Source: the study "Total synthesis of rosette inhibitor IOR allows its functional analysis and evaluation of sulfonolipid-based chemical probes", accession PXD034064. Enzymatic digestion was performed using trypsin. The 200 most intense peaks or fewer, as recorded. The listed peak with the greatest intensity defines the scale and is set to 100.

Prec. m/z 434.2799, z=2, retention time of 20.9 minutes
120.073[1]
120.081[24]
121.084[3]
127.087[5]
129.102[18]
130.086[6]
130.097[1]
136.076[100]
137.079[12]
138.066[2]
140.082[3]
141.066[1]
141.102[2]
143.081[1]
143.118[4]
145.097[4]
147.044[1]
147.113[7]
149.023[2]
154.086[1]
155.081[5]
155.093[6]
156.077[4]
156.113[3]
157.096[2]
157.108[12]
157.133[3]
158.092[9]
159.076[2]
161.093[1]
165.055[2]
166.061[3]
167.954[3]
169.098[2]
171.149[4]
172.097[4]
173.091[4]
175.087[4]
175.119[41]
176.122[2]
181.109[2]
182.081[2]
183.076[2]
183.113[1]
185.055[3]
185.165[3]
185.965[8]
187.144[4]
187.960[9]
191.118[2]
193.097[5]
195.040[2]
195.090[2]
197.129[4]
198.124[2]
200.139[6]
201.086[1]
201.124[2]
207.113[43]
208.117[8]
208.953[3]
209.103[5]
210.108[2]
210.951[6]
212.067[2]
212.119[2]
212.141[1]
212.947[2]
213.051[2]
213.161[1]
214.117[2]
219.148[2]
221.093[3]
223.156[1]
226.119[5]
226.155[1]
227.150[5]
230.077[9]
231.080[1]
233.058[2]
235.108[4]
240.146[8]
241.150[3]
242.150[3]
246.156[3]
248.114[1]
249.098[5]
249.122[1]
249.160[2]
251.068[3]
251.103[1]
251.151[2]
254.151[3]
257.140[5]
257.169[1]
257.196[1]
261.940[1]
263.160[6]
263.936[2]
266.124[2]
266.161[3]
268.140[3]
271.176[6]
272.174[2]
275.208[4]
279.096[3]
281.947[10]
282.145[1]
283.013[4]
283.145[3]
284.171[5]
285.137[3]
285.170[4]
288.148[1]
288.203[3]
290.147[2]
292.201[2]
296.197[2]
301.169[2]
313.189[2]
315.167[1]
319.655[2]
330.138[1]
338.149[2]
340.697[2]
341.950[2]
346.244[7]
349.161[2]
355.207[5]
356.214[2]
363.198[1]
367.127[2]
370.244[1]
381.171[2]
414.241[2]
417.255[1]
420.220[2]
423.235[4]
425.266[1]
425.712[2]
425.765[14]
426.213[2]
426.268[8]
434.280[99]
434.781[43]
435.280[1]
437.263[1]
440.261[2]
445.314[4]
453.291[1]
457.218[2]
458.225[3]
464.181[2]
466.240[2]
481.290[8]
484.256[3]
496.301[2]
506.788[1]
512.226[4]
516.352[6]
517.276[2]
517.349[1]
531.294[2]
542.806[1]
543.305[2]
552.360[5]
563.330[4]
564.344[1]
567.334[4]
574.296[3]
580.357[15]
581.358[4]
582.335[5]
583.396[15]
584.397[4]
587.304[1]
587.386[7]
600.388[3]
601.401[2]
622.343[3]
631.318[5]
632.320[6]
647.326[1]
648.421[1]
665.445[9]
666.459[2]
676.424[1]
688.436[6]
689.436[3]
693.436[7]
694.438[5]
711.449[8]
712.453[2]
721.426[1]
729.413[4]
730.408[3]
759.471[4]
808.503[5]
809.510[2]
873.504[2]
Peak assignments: 157.11: y1-H2O, 158.09: y1-NH3, 175.12: y1, 176.12: y1 M+1, 257.17: a2, 268.14: b2-NH3, 271.18: y2-NH3, 285.17: b2, 288.20: y2, 292.20: y5 2+, 296.20: int. PVV, 370.24: y3-NH3, 425.77: parent-NH3 2+, 426.27: parent-NH3 2+ M+1, 434.28: parent 2+, 434.78: parent 2+ M+1, 435.28: parent 2+ M+2, 453.29: a4, 481.29: b4, 552.36: a5, 563.33: b5-NH3, 580.36: b5, 581.36: b5 M+1, 583.40: y5, 584.40: y5 M+1, 665.45: a6, 676.42: b6-NH3, 693.44: b6, 694.44: b6 M+1, 711.45: y6, 712.45: y6 M+1
What it could be:
1. RQPVVIR	very high
Error: +0.3 ppm; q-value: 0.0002; Source protein: Transferase (PTSG_05575, F2UBL4); Taxon: Salpingoeca rosetta; Precursor neutral mass: 866.545 Da; Residues the ladder does not order: P3-V4